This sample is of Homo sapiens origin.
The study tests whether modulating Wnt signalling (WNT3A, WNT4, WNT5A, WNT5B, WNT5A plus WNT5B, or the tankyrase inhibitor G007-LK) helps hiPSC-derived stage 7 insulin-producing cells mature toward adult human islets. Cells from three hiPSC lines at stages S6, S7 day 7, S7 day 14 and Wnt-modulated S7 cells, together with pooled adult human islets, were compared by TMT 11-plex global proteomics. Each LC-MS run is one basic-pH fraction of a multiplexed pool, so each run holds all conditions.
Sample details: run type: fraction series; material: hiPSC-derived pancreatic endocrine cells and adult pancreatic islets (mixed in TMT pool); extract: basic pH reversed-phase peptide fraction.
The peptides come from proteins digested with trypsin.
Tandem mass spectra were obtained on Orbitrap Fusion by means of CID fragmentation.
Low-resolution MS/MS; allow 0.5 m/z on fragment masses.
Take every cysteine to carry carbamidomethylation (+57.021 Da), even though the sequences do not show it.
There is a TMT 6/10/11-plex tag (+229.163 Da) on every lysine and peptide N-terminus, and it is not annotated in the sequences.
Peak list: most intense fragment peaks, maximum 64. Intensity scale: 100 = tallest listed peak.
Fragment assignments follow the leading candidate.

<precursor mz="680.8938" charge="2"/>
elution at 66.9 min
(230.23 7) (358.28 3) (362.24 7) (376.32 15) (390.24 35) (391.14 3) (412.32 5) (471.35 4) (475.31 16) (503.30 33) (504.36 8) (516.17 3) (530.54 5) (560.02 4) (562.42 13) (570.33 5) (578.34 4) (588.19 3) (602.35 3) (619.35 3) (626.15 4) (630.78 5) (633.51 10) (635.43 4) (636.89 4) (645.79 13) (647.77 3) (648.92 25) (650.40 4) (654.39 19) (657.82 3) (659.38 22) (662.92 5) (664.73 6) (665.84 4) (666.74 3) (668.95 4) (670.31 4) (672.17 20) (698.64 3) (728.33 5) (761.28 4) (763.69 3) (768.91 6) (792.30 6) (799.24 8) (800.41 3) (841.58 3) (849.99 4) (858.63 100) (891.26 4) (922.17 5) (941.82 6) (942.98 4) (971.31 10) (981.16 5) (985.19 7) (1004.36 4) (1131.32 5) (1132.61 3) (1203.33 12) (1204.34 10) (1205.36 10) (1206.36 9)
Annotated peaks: y1-H2O at 358.28, a1 at 362.24, y1 at 376.32, b1 at 390.24, b1 isotope at 391.14, a2 at 475.31, b2 at 503.30, b2 isotope at 504.36, y2 at 562.42, y3 at 633.51, precursor-H2O(2+) at 672.17, b4 at 728.33, y5-NH3 at 841.58, y5 at 858.63
Best hit: CIPQAWK
Assignment confidence: high
Could also be: -
Modifications: only the fixed ones
Intensity explained: 47%
Backbone bonds with an ion: 5 of 6
Protein match: Low-density lipoprotein receptor-related protein 2 (LRP2, P98164)
Position in protein: 3647-3653
Species: Homo sapiens
Measured neutral mass: 1359.773 Da